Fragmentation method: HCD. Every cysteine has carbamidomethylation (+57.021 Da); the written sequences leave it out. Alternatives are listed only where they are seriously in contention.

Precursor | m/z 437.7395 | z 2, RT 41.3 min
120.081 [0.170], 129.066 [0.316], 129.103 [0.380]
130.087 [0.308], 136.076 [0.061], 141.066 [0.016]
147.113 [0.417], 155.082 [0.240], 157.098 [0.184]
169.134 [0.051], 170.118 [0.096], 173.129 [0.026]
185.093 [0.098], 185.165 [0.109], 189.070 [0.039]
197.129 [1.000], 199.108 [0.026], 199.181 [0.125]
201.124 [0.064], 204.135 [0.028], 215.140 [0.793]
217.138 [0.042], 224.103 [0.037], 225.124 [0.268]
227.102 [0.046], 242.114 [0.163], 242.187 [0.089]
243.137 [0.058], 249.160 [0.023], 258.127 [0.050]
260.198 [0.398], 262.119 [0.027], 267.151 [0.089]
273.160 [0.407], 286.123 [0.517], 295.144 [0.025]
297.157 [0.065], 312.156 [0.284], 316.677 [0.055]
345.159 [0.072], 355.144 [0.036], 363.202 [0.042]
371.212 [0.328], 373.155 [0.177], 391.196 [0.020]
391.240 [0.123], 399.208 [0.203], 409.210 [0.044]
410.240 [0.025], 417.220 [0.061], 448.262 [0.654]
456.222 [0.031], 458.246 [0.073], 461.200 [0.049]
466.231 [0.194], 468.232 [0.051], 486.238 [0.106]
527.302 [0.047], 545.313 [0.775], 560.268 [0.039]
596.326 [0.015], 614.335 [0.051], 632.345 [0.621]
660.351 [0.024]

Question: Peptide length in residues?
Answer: The peptide is 8 residues long.

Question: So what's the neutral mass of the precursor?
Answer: First m/z − 1.00728, then × 2: 873.464 Da.

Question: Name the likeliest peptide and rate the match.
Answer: EISPGMIK (prob. 99%)

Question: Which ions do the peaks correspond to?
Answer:
ion	m/z
a2	215.140
y5	545.313
y4	448.262
y6	632.345
internal PGM	286.123
y1	147.113
y5^2+	273.160
y2	260.198
y1-H2O	129.103
y1-NH3	130.087
b3-H2O	312.156
b2-H2O	225.124
internal PG	155.082
internal PGMI	399.208
b5-H2O	466.231
internal SP-CO	157.098
internal SPGM	373.155
internal SPG	242.114
y3	391.240
internal SP	185.093
y2-H2O	242.187
internal IS	201.124
b2	243.137
y6^2+	316.677
y6-H2O	614.335
b4-H2O	409.210
internal GM	189.070
internal SPG-H2O	224.103
internal IS-CO	173.129

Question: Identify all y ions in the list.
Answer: y1, y2, y3, y4, y5 and y6.